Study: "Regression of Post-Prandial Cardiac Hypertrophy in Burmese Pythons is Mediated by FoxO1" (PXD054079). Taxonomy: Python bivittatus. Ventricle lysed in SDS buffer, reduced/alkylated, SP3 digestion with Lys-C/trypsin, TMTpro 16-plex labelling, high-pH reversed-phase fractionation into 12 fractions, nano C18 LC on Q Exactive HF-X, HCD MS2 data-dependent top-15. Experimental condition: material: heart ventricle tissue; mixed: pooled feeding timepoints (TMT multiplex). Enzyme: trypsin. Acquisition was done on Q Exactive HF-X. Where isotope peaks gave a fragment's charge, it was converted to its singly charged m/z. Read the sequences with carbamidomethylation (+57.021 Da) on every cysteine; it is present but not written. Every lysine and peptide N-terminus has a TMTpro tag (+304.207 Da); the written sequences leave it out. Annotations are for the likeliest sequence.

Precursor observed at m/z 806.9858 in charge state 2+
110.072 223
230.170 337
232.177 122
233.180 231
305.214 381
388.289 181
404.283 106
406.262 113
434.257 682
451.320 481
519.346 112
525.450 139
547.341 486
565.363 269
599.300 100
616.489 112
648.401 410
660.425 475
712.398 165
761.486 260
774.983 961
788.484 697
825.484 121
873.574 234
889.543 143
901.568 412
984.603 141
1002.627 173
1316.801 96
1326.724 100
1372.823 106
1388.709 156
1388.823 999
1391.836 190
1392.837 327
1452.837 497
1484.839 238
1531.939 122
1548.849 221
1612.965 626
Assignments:
305.214 → intact tag
406.262 → a1
434.257 → b1
451.320 → y1
519.346 → a2
547.341 → b2
565.363 → y2
648.401 → y3-CH4SO
660.425 → b3
712.398 → y3
761.486 → y4-CH4SO
774.983 → prec-CH4SO 2+
788.484 → b4
825.484 → y4
873.574 → a5
889.543 → y5-CH4SO
901.568 → b5
984.603 → b6-CH4SO
1002.627 → y6-CH4SO
1612.965 → prec
Best hit: EILQIM(ox)NK
Assignment confidence: very strong, 99%
Molecular formula: C59[13C]14H127N13[15N]4O20S; Explained intensity: 61%; Bond coverage: 7 of 7; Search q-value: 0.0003; Protein: polyribonucleotide nucleotidyltransferase (PNPT1, A0A9F2RDT2); Residues: 602-609; Protein's organism: Python bivittatus; Measured neutral mass: 1611.957 Da; Order taken from the database: none